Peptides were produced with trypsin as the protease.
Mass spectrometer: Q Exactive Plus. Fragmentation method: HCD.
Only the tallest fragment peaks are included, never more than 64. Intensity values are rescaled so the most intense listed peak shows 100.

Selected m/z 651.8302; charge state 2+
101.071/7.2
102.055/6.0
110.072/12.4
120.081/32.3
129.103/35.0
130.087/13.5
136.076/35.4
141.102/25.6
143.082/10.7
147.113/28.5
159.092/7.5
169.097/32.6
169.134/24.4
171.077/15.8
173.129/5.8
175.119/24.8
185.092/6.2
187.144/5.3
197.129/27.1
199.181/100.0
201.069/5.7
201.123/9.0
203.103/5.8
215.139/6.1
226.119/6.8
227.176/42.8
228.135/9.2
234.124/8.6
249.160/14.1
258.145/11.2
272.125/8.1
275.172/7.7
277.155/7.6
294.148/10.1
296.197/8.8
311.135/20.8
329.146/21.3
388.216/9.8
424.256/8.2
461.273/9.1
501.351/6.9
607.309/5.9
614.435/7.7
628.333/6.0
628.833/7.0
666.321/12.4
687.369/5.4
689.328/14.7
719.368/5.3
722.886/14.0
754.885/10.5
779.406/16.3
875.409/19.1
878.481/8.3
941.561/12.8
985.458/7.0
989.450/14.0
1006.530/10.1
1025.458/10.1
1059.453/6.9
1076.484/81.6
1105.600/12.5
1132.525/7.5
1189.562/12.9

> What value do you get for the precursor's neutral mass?
Taking the proton mass 1.00728 off the m/z and then multiplying by 2 gives 1301.646 Da.

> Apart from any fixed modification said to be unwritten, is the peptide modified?
Yes. Present: N-ethylmaleimide on C6.

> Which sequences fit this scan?
ILSNWC[+125.0477]SVQK
Posterior probability: 0.99

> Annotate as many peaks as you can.
147.11: y1 | 275.17: y2 | 461.27: y4 | 689.33: y5 | 875.41: y6 | 989.45: y7 | 1076.48: y8 | 1189.56: y9 | 227.18: b2 | 129.10: y1-18 | 130.09: y1-17 | 258.15: y2-17 | 1059.45: y8-17 | 296.20: b3-18 | 199.18: a2 | 101.07: Imm-Q | 159.09: Imm-W

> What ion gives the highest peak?
The peak at m/z 199.181 belongs to a2, i.e. the first 2 residues (IL), charge 1+, minus CO.

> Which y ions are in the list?
y1, y2, y4, y5, y6, y7, y8 and y9.

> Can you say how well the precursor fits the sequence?
Computed m/z 651.8292, giving +1.6 ppm error.